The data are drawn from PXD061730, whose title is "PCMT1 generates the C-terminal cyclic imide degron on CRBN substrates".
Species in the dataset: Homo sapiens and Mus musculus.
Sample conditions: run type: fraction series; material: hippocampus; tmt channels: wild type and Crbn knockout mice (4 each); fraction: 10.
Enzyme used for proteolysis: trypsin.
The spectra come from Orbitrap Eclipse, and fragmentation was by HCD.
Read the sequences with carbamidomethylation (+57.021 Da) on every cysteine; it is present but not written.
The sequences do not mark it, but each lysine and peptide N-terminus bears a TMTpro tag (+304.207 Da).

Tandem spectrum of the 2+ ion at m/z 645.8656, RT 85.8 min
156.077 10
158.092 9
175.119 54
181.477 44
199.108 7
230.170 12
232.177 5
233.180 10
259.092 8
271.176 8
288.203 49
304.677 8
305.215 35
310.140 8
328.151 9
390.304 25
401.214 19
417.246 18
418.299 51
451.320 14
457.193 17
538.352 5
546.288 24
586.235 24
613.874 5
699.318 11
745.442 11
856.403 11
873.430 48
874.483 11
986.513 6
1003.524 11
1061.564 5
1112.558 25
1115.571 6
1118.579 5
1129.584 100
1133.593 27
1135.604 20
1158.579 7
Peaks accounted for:
y1 +R: 175.119
y2 +I: 288.203
y3 +E: 417.246
y4 +E: 546.288
y7 +PTE: 873.430
b1 +L: 418.299
b4 +PTE: 745.442
b5 +E: 874.483
b6 +E: 1003.524
y1-NH3: 158.092
y2-NH3: 271.176
y7-NH3: 856.403
a1: 390.304
internal-PT: 199.108
internal-EE: 259.092
internal-PTE-H2O: 310.140
internal-PTE: 328.151
internal-PTEE: 457.193
internal-PTEEE: 586.235
internal-PTEEEI: 699.318
tag ion: 305.215
Leading candidate: LPTEEEIR - high, 99%
Mods: only the fixed ones
Monoisotopic mass: 1289.7152 Da
Mass error: +1.1 ppm
Share of listed intensity explained: 57%
Backbone bonds with an ion: 5 of 7
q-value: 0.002
Neutral mass: 1289.717 Da
Order not shown by the fragments: P2-E4